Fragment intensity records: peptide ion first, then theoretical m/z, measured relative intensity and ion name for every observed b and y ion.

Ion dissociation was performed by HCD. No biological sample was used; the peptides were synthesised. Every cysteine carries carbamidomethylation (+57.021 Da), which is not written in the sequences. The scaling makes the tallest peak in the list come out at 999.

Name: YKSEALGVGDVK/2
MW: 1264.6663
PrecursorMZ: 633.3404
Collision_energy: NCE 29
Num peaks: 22
147.113 300 y1
246.181 839 y2
292.166 240 b2
361.208 40 y3
379.198 50 b3
418.230 210 y4
424.729 20 b8^2
508.240 50 b4
510.753 40 b10^2
517.298 70 y5
574.320 340 y6
579.277 60 b5
687.404 210 y7
692.361 150 b6
749.383 70 b7
758.441 250 y8
848.451 140 b8
887.483 160 y9
905.473 20 b9
974.515 999 y10
1020.500 739 b10
1119.568 180 b11

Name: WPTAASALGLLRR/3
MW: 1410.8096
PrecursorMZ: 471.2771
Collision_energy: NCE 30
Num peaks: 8
175.119 60 y1
284.139 20 b2
399.769 10 y7^2
443.285 60 y8^2
478.804 130 y9^2
514.322 330 y10^2
564.846 390 y11^2
613.372 999 y12^2

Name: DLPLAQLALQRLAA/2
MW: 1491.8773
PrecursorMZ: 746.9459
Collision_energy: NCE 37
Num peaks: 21
161.092 30 y2
229.118 200 b2
274.176 20 y3
326.171 370 b3
430.277 200 y4
439.255 100 b4
510.292 120 b5
558.336 280 y5
610.362 20 b11^2
632.890 40 y12^2
638.351 50 b6
671.420 509 y6
742.457 989 y7
751.435 30 b7
822.472 40 b8
855.541 699 y8
983.600 759 y9
1054.637 999 y10
1167.721 300 y11
1219.716 40 b11
1264.774 250 y12

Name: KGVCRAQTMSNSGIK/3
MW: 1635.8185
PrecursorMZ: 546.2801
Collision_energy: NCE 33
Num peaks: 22
147.113 250 y1
186.124 20 b2
260.197 50 y2
285.192 10 b3
317.218 40 y3
400.713 20 b7^2
404.250 30 y4
451.237 20 b8^2
516.758 30 b9^2
518.293 20 y5
560.273 20 b10^2
596.809 20 y11^2
605.325 80 y6
617.295 80 b11^2
660.811 30 b12^2
676.824 140 y12^2
689.322 160 b13^2
726.358 130 y13^2
736.366 50 y7
745.864 100 b14^2
754.869 999 y14^2
837.413 40 y8